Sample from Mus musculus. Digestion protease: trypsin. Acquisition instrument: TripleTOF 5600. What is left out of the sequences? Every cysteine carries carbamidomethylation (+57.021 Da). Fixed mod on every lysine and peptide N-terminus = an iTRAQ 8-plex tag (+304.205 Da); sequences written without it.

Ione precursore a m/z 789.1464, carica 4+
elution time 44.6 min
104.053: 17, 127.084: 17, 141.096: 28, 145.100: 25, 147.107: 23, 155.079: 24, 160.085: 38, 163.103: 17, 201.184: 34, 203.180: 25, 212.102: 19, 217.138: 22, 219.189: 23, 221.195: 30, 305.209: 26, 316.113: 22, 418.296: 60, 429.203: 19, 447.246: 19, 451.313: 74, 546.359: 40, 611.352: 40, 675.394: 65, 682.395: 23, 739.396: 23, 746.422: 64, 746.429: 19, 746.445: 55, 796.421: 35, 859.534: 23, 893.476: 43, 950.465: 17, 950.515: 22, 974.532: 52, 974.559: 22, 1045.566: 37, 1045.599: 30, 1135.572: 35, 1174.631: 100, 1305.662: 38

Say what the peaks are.
imm M at 104.053 | GPG internal at 212.102 | DAE internal at 316.113 | b1 at 418.296 | y6^2 at 447.246 | y1 at 451.313 | b2 at 546.359 | y2 at 611.352 | b3 at 675.394 | y3 at 682.395 | y4 at 739.396 | b4 at 746.429 | y5 at 796.421 | b5 at 859.534 | y6 at 893.476 | y7 at 950.515 | b6 at 974.559 | b7 at 1045.599 | y10 at 1135.572 | b8 at 1174.631 | b9 at 1305.662

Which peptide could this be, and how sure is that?
1) LQEALDAEMLEDEAGVGGAGPGGACK: 0.99